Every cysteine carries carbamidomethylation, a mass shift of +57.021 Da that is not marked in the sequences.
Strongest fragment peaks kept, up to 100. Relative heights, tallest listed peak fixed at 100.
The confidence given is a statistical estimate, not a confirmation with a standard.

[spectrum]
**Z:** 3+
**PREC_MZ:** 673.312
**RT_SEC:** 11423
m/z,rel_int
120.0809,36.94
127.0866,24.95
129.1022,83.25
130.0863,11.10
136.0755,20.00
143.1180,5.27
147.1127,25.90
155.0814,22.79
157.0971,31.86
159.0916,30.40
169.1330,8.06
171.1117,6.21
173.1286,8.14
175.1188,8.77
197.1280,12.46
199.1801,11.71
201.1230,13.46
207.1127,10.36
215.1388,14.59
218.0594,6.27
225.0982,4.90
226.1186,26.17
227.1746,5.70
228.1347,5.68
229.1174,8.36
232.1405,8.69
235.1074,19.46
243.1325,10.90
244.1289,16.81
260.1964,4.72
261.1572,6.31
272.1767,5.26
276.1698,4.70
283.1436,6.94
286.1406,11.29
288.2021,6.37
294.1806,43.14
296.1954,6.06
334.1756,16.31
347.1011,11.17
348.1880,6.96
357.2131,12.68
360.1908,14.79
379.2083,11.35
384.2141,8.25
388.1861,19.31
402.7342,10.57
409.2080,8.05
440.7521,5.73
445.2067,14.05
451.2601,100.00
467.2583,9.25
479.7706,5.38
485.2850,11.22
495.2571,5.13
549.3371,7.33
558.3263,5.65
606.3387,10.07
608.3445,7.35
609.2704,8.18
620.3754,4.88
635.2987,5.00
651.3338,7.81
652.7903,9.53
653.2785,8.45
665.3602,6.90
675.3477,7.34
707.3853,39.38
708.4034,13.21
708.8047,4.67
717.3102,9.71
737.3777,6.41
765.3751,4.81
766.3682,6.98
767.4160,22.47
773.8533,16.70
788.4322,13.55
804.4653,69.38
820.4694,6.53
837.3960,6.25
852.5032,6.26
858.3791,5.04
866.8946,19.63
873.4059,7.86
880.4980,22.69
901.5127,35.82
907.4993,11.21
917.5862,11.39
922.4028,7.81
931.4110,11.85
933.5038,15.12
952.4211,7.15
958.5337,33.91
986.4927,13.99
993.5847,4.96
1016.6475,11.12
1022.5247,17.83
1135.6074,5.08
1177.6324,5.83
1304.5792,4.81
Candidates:
  (carb)-IEWLESHQDADIEDFK (good, 85%)
Monoisotopic mass: 2016.9065 Da
Cleavages seen: 13 of 15
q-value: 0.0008
Protein: Endoplasmic reticulum chaperone BiP (HSPA5, P11021)
Protein positions: 602-617
Fragment ions:
- 120.08: immonium F
- 129.10: a1
- 130.09: y1-NH3
- 147.11: y1
- 157.10: b1
- 159.09: immonium W
- 276.17: y2-H2O
- 286.14: b2
- 294.18: y2
- 409.21: y3
- 609.27: y10(2+)
- 651.33: y5
- 652.79: y11(2+)
- 708.80: y12-NH3(2+)
- 717.31: y12(2+)
- 766.37: y6
- 773.85: y13(2+)
- 837.40: y7
- 858.38: y14-NH3(2+)
- 866.89: y14(2+)
- 922.40: y15-H2O(2+)
- 931.41: y15(2+)
- 952.42: y8
- 1304.58: y11

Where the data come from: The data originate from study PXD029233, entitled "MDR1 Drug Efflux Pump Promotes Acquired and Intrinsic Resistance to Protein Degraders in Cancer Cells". The sample was prepared from Homo sapiens. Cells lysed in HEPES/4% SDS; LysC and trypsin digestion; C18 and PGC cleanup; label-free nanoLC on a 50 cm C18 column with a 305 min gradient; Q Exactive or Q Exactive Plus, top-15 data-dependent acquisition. Sample conditions: strain: SUM159; material: cancer cells; resistance: MZ1-resistant; extract: total proteome. Proteolytic enzyme: trypsin. The peptide ions were fragmented by HCD.